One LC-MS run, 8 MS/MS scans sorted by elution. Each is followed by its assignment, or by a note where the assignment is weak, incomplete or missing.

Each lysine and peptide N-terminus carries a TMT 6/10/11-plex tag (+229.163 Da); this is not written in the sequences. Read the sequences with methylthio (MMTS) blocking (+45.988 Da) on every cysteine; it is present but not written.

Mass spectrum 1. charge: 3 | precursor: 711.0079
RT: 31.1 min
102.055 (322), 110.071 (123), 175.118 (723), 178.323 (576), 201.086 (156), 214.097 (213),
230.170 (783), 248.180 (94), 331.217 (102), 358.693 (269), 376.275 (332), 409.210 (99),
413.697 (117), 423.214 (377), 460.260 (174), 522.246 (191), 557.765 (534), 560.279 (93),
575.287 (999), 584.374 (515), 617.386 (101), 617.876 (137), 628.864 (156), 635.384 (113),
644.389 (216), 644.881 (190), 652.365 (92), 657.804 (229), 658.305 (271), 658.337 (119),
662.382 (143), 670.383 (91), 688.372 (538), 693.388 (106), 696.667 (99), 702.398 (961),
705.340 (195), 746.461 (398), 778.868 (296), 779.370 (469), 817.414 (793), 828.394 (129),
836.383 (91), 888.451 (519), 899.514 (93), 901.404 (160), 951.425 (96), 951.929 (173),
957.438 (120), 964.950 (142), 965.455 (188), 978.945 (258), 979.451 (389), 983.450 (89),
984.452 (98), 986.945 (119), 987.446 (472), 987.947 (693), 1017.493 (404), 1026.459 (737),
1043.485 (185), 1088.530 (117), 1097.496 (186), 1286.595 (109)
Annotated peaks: nothing assigned
Plausible peptides: unassigned

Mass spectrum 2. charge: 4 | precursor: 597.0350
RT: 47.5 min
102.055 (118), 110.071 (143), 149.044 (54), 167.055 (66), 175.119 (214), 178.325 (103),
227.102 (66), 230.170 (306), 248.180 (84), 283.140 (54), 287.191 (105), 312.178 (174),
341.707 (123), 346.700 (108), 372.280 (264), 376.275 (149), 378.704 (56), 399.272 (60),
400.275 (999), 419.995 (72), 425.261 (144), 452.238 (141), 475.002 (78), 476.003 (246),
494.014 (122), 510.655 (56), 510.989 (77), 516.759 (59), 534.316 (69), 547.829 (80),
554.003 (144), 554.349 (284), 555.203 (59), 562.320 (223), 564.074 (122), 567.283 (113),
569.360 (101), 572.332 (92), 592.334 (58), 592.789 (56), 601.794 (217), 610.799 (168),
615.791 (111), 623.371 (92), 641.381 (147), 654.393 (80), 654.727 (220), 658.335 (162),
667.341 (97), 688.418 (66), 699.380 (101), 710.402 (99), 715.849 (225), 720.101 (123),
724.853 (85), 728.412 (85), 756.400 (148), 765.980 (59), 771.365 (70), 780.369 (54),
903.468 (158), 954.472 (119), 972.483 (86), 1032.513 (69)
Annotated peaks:
  102.055 E immonium
  110.071 H immonium
  175.119 y1
  230.170 tag ion
  287.191 b1
  312.178 y2
  372.280 a2
  378.704 y6^2+
  400.275 b2
  425.261 y3
  452.238 y7^2+
  516.759 y8^2+
  554.349 b4
  562.320 y4
  567.283 y9^2+
  601.794 y10-H3PO4^2+
  623.371 b5-H2O
  641.381 b5
  658.335 y11-H3PO4^2+
  699.380 y5
  710.402 b6-H2O
  715.849 y12-H3PO4^2+
  728.412 b6
  756.400 y6
  780.369 y13-H3PO4^2+
  903.468 y7
  954.472 b8-H2O
  972.483 b8
  1032.513 y8
Plausible peptides:
1) GIPGSSEDLS[+79.9663]TEFGHHIHR | 0.90
Mods: phosphorylation on S10
Precursor error: -0.2 ppm

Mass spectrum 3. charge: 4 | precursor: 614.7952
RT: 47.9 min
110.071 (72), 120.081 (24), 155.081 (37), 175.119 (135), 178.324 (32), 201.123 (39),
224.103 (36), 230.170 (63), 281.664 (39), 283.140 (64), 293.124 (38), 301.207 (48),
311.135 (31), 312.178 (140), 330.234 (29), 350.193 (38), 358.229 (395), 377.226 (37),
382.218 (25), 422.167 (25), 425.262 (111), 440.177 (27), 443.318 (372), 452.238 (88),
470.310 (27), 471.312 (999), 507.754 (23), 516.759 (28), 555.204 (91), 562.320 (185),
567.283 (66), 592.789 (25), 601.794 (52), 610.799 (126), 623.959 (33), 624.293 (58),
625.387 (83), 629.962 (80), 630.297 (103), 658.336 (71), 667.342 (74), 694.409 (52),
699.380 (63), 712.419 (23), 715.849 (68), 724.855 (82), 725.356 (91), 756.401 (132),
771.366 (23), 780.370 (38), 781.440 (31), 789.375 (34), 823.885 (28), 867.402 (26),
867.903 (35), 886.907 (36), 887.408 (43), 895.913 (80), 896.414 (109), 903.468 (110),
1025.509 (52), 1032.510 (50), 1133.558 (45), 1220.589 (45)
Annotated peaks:
  110.071 H immonium
  120.081 F immonium
  155.081 int PG
  175.119 y1
  201.123 int LS
  230.170 tag ion
  281.664 y4^2+
  301.207 b1
  312.178 y2
  330.234 a2
  350.193 y5^2+
  358.229 b2
  425.262 y3
  443.318 a3
  452.238 y7^2+
  471.312 b3
  507.754 y8-H2O^2+
  516.759 y8^2+
  562.320 y4
  567.283 y9^2+
  601.794 y10-H2O^2+
  610.799 y10^2+
  625.387 b5
  658.336 y11-H2O^2+
  667.342 y11^2+
  694.409 b6-H2O
  699.380 y5
  712.419 b6
  715.849 y12-H2O^2+
  724.855 y12^2+
  725.356 y12^2+ iso1
  756.401 y6
  780.370 y13-H2O^2+
  781.440 b7-H3PO4
  789.375 y13^2+
  823.885 y14-H3PO4^2+
  867.402 y15-H3PO4^2+
  867.903 y15-H3PO4^2+ iso1
  895.913 y16-H3PO4^2+
  896.414 y16-H3PO4^2+ iso1
  903.468 y7
  1025.509 b9-H3PO4
  1032.510 y8
  1133.558 y9
  1220.589 y10
Plausible peptides:
1) AGIPGSS[+79.9663]EDLSTEFGHHIHR | 0.95
Mods: phosphorylation on S7
Precursor error: +1.3 ppm

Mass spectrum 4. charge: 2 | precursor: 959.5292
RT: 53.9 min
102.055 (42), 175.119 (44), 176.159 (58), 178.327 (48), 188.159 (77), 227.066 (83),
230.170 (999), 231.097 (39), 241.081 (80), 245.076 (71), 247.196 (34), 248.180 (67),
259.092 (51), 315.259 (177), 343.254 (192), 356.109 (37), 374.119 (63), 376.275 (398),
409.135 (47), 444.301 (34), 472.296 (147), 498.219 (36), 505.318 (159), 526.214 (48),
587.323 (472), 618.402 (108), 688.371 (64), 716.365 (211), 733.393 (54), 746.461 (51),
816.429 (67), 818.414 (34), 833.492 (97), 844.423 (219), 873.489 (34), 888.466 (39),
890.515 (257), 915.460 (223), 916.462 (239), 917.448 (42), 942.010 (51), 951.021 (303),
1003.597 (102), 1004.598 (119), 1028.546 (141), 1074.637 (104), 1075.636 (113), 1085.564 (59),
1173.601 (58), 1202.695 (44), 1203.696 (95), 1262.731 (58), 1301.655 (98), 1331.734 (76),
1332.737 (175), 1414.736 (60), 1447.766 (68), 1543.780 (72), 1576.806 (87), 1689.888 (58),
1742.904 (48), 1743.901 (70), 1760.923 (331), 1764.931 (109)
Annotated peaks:
  102.055 E immonium
  227.066 int ED-H2O
  230.170 tag ion
  245.076 int ED
  315.259 a1
  343.254 b1
  356.109 int EDE-H2O
  374.119 int EDE
  376.275 y1
  444.301 a2
  472.296 b2
  505.318 y2
  587.323 b3
  618.402 y3
  688.371 a4
  716.365 b4
  746.461 y4
  816.429 a5
  833.492 y5
  844.423 b5
  873.489 y6-NH3
  890.515 y6
  915.460 b6
  916.462 b6 iso1
  951.021 precursor-NH3^2+
  1003.597 y7
  1004.598 y7 iso1
  1028.546 b7
  1074.637 y8
  1075.636 y8 iso1
  1085.564 b8
  1202.695 y9
  1331.734 y10
Plausible peptides:
1) IEDEQALGSQLQ[+0.9840]K | 0.99
Mods: deamidation on Q12
Precursor error: -1.2 ppm

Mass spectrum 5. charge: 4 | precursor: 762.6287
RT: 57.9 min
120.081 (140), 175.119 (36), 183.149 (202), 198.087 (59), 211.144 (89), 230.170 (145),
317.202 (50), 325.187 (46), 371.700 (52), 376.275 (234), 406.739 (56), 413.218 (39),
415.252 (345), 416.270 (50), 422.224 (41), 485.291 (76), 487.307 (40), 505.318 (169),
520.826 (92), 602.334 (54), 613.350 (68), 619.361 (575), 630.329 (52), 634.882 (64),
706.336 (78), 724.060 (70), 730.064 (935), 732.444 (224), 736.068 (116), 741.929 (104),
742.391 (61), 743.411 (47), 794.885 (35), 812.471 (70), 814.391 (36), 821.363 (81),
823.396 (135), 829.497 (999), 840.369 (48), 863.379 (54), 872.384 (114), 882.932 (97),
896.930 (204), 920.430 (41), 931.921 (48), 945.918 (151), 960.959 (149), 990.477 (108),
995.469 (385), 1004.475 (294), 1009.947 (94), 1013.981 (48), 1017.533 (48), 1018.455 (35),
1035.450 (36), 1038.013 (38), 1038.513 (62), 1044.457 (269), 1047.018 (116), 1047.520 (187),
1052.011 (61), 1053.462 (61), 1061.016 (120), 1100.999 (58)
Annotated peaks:
  120.081 F immonium
  183.149 int LP-CO
  211.144 int LP
  230.170 tag ion
  317.202 b1
  325.187 int PLN
  376.275 y1
  406.739 y5-NH3^2+
  415.252 y5^2+
  416.270 b2
  485.291 b3-H2O
  487.307 y2-H2O
  505.318 y2
  602.334 y3-NH3
  613.350 b4-H2O
  619.361 y3
  732.444 y4
  742.391 b5-H2O
  794.885 b12-H3PO4^2+
  812.471 y5-NH3
  823.396 b13-H3PO4^2+
  829.497 y5
  863.379 b13-H2O^2+
  872.384 b13^2+
  896.930 b14-H3PO4^2+
  945.918 b14^2+
  960.959 b15-H3PO4^2+
  1004.475 b16-H3PO4^2+
  1009.947 b15^2+
  1044.457 b16-H2O^2+
  1053.462 b16^2+
  1061.016 b17-H3PO4^2+
  1100.999 b17-H2O^2+
Plausible peptides:
1) SVSQETET[+79.9663]ERETGFQSLPLNQ[+0.9840]K | 0.90
Mods: phosphorylation on T8 and deamidation on Q21
Precursor error: -1.5 ppm

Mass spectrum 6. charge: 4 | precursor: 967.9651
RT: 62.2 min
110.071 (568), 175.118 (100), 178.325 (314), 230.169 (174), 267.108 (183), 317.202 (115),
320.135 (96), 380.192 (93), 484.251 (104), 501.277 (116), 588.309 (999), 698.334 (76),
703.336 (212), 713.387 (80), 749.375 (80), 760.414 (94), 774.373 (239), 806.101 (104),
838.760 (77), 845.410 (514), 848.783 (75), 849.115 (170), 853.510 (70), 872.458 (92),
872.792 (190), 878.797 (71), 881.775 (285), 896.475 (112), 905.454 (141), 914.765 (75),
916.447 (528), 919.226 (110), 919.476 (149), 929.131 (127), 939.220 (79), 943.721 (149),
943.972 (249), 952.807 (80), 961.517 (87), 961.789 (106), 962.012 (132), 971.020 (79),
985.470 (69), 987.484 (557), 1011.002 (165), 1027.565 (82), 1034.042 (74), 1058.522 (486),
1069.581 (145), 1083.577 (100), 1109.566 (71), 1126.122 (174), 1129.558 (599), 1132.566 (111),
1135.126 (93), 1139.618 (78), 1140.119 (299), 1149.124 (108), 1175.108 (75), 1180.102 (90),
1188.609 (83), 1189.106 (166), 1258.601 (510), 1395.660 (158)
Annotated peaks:
  110.071 H immonium
  175.118 y1
  230.169 tag ion
  267.108 int HE
  317.202 b1
  380.192 int LHE
  484.251 y5-NH3
  501.277 y5
  588.309 y6
  698.334 y15^2+
  703.336 y7
  774.373 y8
  845.410 y9
  853.510 b6-H2O
  916.447 y10
  987.484 y11
  1011.002 b16-NH3^2+
  1058.522 y12
  1129.558 y13
  1188.609 b20-H3PO4^2+
  1189.106 b20-H3PO4^2+ iso1
  1258.601 y14
  1395.660 y15
Plausible peptides:
1) SPLRTSLASLRS[+79.9663]EQSN[+0.9840]GS[+79.9663]VLHEAAAAAADSPAGTR | 0.35
2) S[+79.9663]PLRTSLASLRSEQSNGS[+79.9663]VLHEAAAAAADSPAGTR via the M+1 peak | 0.05
3) SPLRTS[+79.9663]LASLRSEQSNGS[+79.9663]VLHEAAAAAADSPAGTR via the M+1 peak | 0.05

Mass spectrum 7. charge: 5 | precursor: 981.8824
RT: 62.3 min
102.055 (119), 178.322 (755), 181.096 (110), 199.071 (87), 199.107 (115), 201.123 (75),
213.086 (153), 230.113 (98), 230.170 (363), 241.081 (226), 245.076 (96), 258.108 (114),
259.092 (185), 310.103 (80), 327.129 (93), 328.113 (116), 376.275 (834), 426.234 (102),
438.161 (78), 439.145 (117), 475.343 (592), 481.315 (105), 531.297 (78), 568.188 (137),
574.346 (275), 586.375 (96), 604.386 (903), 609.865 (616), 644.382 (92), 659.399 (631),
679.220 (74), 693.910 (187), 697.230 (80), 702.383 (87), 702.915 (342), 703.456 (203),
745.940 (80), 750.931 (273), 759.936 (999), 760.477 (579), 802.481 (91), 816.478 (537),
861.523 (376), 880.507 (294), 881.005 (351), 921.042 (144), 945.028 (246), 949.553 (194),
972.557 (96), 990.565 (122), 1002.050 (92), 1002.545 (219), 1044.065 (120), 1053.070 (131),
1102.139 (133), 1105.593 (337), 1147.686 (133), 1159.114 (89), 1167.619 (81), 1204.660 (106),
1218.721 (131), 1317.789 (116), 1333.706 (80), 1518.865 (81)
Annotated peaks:
  102.055 E immonium
  181.096 int TP-H2O
  199.107 int TP
  201.123 int TV
  230.113 int TQ
  230.170 tag ion
  241.081 int EE-H2O
  245.076 int EN[+0.9840]
  258.108 int QE
  259.092 int EE
  376.275 y1
  426.234 int PTVQ
  475.343 y2
  481.315 b4^2+
  574.346 b6^2+
  586.375 y3-H2O
  604.386 y3
  609.865 b7^2+
  659.399 b8^2+
  693.910 b9-H2O^2+
  702.915 b9^2+
  703.456 y4
  750.931 b10-H2O^2+
  759.936 b10^2+
  760.477 y5
  816.478 b11^2+
  861.523 y6
  880.507 b12^2+
  881.005 b12^2+ iso1
  945.028 b13^2+
  972.557 y7-H2O
  990.565 y7
  1002.545 b14^2+
  1044.065 b15-H2O^2+
  1053.070 b15^2+
  1105.593 y8
  1147.686 b6
  1159.114 b17-NH3^2+
  1167.619 b17^2+
  1204.660 y9
  1218.721 b7
  1317.789 b8
  1333.706 y10
  1518.865 b10
Plausible peptides:
1) FKVQGEAVSNIQEN[+0.9840]TQTPTVQEES[+79.9663]EEEEVDETGVEVK via the M+1 peak | 0.50
2) FKVQGEAVSNIQENTQT[+79.9663]PTVQEESEEEEVDETGVEVK via the M+2 peak | 0.20
3) FKVQGEAVSNIQENTQTPTVQEES[+79.9663]EEEEVDETGVEVK via the M+2 peak | 0.05

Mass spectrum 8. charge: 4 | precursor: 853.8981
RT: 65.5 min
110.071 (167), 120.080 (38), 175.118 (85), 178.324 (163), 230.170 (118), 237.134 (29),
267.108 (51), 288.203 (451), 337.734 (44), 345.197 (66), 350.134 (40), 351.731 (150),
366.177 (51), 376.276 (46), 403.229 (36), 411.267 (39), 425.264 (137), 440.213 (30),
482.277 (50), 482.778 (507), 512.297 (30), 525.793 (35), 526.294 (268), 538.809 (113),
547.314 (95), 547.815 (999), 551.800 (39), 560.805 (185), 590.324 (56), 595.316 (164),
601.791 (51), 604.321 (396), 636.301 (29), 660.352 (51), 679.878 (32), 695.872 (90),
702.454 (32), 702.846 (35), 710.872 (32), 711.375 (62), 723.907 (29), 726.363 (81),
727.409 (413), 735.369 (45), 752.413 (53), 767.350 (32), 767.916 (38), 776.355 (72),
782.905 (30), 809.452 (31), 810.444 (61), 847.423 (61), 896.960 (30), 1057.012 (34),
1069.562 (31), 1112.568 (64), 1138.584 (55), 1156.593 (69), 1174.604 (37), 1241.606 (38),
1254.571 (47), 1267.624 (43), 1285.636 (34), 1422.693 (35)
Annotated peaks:
  110.071 H immonium
  120.080 F immonium
  175.118 y1
  230.170 tag ion
  237.134 int VH
  267.108 int HE
  288.203 y2
  345.197 b1
  350.134 int FDS
  351.731 b2^2+
  366.177 int EVH
  403.229 y3
  425.264 b3^2+
  440.213 int PNID
  482.778 b4^2+
  526.294 b5^2+
  702.454 b2
  727.409 y6
  767.350 y24^4+
  810.444 y7-H3PO4
  1057.012 y19-H3PO4^2+
  1069.562 y10-H3PO4
  1156.593 y11-H3PO4
  1254.571 y11
  1285.636 y12-H3PO4
  1422.693 y13-H3PO4
Plausible peptides:
1) DKFDSCSFDLEVHESTGTT[+79.9663]PNIDIR via the M+2 peak | 0.90
Mods: phosphorylation on T19

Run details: The biological material was derived from Mus musculus. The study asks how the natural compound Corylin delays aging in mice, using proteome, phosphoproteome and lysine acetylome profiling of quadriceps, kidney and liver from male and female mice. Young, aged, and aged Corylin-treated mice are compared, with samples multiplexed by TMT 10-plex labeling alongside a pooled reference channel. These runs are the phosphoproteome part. Experimental condition: strain: C57BL/6J; material: quadriceps muscle; extract: TiO2 phosphopeptide enrichment (acetyl-lysine flow-through); sex: female; mixed groups: young, aged, aged + Corylin, pooled reference. The protease here was trypsin. Source instrument: Orbitrap Fusion Lumos.